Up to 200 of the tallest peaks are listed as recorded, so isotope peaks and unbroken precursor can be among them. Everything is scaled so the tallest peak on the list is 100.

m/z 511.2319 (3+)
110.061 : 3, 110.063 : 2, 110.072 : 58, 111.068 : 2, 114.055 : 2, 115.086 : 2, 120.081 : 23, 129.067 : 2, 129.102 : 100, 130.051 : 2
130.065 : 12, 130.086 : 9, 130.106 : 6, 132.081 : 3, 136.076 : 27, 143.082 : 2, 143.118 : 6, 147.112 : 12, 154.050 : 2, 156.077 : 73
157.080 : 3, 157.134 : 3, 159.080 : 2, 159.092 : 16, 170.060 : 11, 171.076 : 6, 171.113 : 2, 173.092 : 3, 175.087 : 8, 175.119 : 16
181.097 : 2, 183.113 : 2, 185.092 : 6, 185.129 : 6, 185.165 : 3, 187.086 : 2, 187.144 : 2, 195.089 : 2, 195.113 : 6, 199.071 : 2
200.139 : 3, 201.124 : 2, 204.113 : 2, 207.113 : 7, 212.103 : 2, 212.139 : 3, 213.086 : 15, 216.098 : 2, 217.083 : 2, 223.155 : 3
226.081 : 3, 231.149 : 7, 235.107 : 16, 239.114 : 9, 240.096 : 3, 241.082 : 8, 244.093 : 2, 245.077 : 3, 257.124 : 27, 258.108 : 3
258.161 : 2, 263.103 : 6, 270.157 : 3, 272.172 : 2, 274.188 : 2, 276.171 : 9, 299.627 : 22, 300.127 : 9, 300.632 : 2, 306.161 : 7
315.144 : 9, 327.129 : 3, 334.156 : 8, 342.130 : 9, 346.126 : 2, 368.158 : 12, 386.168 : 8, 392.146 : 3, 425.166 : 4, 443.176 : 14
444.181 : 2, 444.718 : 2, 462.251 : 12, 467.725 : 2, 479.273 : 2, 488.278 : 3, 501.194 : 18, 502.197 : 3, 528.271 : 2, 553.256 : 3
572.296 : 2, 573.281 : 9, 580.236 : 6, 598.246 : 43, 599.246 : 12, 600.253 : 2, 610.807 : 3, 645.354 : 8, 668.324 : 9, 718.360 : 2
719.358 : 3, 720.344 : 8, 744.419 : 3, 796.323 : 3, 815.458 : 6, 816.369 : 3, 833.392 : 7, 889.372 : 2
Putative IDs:
1) KFWQENTPDETH, probability 99%
Formula: C68H94N18O23
Calculated monoisotopic mass: 1530.6739 Da
Cleavages seen: 9 of 11
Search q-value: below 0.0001
Order not shown by the fragments: K1-F2, Q4-E5
Fragment ions: H immonium (110.07); F immonium (120.08); y2^2 (129.07); y1 (156.08); y1 13C (157.08); W immonium (159.09); internal PD-28 (185.09); internal PD (213.09); internal NT (216.10); internal DE-28 (217.08); internal EN-18 (226.08); y2-18 (239.11); internal QE-18 (240.10); internal EN (244.09); internal DE (245.08); y2 (257.12); internal QE (258.11); b2-18 (258.16); b2 (276.17); y5^2 (299.63); y5^2 13C (300.13); y5^2 13C2 (300.63); internal FW-28 (306.16); internal WQ (315.14); internal FW (334.16); internal PDE (342.13); internal DET (346.13); y3-18 (368.16); y3 (386.17); internal TPDE (443.18); internal TPDE 13C (444.18); b3 (462.25); b7^2 (467.73); y4 (501.19); y4 13C (502.20); b4-18 (572.30); b4-17 (573.28); y5-18 (580.24); y5 (598.25); y5 13C (599.25); y5 13C2 (600.25); b5 (719.36); b6-17 (816.37); b6 (833.39)

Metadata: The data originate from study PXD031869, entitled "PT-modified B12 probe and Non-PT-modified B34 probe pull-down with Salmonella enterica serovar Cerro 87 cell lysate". The analysed material came from Salmonella enterica subsp. enterica serovar Cerro. Proteins were digested with trypsin. Instrument of acquisition: Q Exactive.